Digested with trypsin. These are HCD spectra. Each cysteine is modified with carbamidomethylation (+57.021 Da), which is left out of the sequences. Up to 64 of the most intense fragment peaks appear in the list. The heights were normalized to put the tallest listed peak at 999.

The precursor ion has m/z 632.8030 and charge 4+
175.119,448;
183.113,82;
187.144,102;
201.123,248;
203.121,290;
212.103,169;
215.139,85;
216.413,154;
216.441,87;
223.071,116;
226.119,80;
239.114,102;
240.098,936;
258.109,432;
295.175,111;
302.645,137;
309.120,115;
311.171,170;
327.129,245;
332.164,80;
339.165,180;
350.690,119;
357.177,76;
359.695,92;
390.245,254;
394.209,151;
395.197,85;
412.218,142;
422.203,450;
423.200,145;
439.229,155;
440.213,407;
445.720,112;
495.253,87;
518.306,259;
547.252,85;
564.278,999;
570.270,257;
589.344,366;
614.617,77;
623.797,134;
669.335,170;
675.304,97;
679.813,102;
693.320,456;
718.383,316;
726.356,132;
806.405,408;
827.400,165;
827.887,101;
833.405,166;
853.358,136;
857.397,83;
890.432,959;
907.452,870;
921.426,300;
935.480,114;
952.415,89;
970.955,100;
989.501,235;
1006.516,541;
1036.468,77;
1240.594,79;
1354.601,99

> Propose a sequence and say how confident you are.
1) QQSIMVGMGNKDSYVGDEAQSKR (secure)

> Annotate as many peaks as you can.
ion	m/z
y1	175.119
y3	390.245
y4	518.306
y5	589.344
y5++	295.175
y6	718.383
y6++	359.695
y7	833.405
y8	890.432
y8++	445.720
y9	989.501
y9++	495.253
y15++	827.400
y17++	921.426
y17+++	614.617
y18++	970.955
y19++	1036.468
y6-H2O++	350.690
b2-H2O	239.114
b2-NH3	240.098
b3-NH3	327.129
b4-H2O	439.229
b4-NH3	440.213
b5-H2O	570.270
b6-H2O	669.335
b7-H2O	726.356
b8-H2O	857.397
b13-H2O++	679.813
internal SI-H2O	183.113
internal SI	201.123
internal SIM	332.164